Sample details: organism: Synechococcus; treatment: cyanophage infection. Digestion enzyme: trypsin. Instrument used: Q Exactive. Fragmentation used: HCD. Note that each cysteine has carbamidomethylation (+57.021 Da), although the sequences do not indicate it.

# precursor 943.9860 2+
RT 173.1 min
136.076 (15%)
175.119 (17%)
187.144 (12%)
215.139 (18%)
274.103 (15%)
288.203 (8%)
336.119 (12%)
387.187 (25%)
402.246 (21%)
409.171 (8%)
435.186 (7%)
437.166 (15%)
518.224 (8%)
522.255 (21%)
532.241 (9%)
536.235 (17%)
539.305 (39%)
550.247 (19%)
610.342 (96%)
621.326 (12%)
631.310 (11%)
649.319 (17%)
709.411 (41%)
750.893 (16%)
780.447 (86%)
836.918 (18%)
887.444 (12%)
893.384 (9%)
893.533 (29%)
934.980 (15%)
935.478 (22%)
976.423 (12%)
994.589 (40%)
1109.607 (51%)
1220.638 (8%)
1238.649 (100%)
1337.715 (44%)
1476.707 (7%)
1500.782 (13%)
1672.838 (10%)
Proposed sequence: LTGDYVEDTIAVAHNLR [high]
Modified residues: none; Formula: C82H131N23O28; Calculated monoisotopic mass: 1885.9534 Da; Matched intensity: 92%; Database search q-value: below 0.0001; Measured neutral mass: 1885.957 Da; Order taken from the database: G3-D4
Assigned peaks:
1238.649: y11
610.342: y5
780.447: y7
1109.607: y10
1337.715: y12
709.411: y6
539.305: y4
893.533: y8
387.187: b4
935.478: precursor-NH3^2+
402.246: y3
522.255: a5
550.247: b5
215.139: b2
836.918: y15^2+
175.119: y1
649.319: b6
750.893: y13^2+
437.166: int. TGDY
934.980: precursor-H2O^2+
274.103: int. TGD
136.076: Y immonium
1500.782: y13
336.119: int. GDY
187.144: a2
976.423: b9-H2O
887.444: y16^2+
621.326: a6
631.310: b6-H2O
1672.838: y15
893.384: b8
532.241: b5-H2O
1220.638: y11-H2O
288.203: y2
435.186: int. GDYV